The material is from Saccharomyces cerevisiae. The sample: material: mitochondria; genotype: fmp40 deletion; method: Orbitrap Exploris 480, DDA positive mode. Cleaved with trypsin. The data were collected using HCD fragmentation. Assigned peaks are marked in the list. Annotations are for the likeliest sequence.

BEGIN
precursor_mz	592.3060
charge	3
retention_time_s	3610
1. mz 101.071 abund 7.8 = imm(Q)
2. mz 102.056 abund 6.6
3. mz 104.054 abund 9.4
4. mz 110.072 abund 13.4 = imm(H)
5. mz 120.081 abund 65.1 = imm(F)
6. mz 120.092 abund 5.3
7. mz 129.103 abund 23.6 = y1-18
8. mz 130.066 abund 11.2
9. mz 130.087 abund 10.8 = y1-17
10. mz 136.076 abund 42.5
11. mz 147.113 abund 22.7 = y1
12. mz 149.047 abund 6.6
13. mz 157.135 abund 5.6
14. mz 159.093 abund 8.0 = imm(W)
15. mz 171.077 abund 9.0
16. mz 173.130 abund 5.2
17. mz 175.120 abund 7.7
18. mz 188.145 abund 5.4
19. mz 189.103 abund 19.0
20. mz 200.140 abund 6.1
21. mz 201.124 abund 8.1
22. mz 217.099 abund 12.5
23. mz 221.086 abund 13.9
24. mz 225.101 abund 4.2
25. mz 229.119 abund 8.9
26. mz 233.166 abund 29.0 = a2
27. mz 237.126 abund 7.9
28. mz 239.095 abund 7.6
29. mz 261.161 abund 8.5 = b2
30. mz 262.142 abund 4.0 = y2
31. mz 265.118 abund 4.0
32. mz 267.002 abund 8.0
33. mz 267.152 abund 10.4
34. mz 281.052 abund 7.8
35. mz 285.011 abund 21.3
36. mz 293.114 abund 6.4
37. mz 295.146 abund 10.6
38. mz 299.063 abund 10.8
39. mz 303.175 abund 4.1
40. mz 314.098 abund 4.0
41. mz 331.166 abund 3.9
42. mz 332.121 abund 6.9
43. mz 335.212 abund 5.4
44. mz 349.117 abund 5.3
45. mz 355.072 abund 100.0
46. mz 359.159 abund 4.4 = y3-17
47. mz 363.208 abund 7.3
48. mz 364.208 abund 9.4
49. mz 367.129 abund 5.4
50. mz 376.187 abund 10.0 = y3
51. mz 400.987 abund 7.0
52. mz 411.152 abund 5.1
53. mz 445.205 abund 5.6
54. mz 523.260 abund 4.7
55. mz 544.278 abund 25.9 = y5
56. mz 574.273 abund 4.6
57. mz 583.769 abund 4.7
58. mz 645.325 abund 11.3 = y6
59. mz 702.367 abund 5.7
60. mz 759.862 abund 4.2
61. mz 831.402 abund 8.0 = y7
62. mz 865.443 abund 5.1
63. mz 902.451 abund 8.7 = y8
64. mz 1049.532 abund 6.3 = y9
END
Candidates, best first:
- LFQLSHFAWTPANDK (confidence 0.99)
PTMs: none
Calculated monoisotopic mass: 1773.8839 Da
Share of listed intensity explained: 36%
Bonds covered: 9 of 14
Organism: Saccharomyces cerevisiae
Measured neutral mass: 1773.896 Da